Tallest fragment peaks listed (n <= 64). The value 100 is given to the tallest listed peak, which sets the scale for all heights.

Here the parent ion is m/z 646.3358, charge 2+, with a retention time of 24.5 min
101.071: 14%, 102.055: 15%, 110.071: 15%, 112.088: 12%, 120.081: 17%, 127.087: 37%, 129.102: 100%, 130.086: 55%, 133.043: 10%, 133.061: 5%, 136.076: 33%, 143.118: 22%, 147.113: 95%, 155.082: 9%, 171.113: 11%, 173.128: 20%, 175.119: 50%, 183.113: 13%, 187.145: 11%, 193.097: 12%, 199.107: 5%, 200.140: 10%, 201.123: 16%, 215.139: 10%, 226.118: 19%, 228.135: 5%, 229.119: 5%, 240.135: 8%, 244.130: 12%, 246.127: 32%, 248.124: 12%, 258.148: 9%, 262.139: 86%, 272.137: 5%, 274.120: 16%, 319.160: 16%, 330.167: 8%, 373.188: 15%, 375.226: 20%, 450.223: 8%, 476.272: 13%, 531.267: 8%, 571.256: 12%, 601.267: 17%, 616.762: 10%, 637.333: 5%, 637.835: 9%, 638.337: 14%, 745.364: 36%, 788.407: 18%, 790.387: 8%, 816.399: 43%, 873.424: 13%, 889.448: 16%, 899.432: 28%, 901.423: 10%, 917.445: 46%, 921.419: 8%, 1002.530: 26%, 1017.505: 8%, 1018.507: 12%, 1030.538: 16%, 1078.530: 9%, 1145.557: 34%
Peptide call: [Carbamidomethyl]-RPGYDVATLDK (85%); alternatively anything else (15%)
PTMs: carbamidomethylation on the N-terminus
Chemical formula: C56H90N16O19
Error: +0.2 ppm
Intensity explained: 67%
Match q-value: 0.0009
Source protein: phosphoserine transaminase (PTTT1_LOCUS269, A0A8J9WZU8)
Location: 14-24
Organism: Phaeodactylum tricornutum
Precursor neutral mass: 1290.657 Da
Stretches of unproven order: P2-Y4, D5-V6
Peak annotations: y(1) (147.113); y(2) (262.139); y(3) (375.226); y(4) (476.272); y(10) (1078.530); b(4) (531.267); b(6) (745.364); b(6)++ (373.188); b(7) (816.399); b(8) (917.445); b(9) (1030.538); b(10) (1145.557); y(1)-H2O (129.102); y(1)-NH3 (130.086); y(2)-H2O (244.130); b(8)-H2O (899.432); b(8)-H2O++ (450.223); a(7) (788.407); a(8) (889.448); a(9) (1002.530); prec-H2O++ (637.333); internal PG-CO (127.087); internal VA-CO (143.118); internal PG (155.082); internal VA (171.113); internal TL-CO (187.145); internal LD-CO (201.123); internal TL (215.139); internal LD (229.119); internal TLD (330.167); immonium R-NH3 (112.088); immonium Y (136.076)

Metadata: This sample is of Phaeodactylum tricornutum origin. Recorded for this sample: material: cells. The enzyme used for digestion was trypsin. The data come from Q Exactive Plus.